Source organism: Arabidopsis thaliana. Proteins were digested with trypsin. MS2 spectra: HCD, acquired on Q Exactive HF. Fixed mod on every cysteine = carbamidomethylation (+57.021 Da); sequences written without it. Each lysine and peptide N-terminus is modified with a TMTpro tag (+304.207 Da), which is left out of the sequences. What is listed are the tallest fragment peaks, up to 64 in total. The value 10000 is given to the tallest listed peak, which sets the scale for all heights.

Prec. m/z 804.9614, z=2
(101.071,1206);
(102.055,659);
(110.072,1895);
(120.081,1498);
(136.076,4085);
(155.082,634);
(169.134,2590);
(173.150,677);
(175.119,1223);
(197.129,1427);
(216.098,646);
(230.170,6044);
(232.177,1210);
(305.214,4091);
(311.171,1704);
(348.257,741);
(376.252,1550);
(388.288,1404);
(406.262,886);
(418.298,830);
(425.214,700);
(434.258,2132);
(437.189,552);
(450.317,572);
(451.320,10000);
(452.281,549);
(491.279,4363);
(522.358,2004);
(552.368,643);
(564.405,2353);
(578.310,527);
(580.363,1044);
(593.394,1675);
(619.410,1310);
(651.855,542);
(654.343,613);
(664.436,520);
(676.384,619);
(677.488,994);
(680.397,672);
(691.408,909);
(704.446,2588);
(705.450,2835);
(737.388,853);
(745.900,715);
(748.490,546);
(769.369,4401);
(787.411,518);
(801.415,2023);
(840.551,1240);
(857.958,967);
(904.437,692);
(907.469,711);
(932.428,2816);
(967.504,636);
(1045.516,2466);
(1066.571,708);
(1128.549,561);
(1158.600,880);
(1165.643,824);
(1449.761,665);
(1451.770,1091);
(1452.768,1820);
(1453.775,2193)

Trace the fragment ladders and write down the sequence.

Precursor m/z 804.9614 at 2+ works out to 1607.908 Da neutral mass.

y ions in order from the C-terminus, measured from water plus a proton (19.018):
y1 451.320: +432.302 = K(+304.21)
y2 564.405: +113.085 = L/I
y3 677.488: +113.083 = L/I
y4 840.551: +163.063 = Y
MH+ minus the last y ion: 768.36 = residues left unassigned

The b ladder begins at 1.007 (a proton) and is read from the N-terminus:
b1 376.252: +375.245 = A with the terminal +304.21
b2 491.279: +115.027 = D
b3 654.343: +163.064 = Y
b4 769.369: +115.026 = D
b5 932.428: +163.059 = Y
b6 1045.516: +113.088 = L/I
b7 1158.600: +113.084 = L/I
MH+ - H2O - last b ion: 432.30 = K(+304.21)

So the match is ADYDYLIK, and its mass works out to 1607.906 Da. Caveat: nothing in these steps tells L from I.

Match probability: 99%
Ions assigned:
m/z 451.320: y1
m/z 769.369: b4
m/z 491.279: b2
m/z 305.214: whole tag
m/z 136.076: Imm-Y
m/z 932.428: b5
m/z 1045.516: b6
m/z 564.405: y2
m/z 376.252: b1
m/z 840.551: y4
m/z 677.488: y3
m/z 1158.600: b7
m/z 348.257: a1
m/z 904.437: a5
m/z 654.343: b3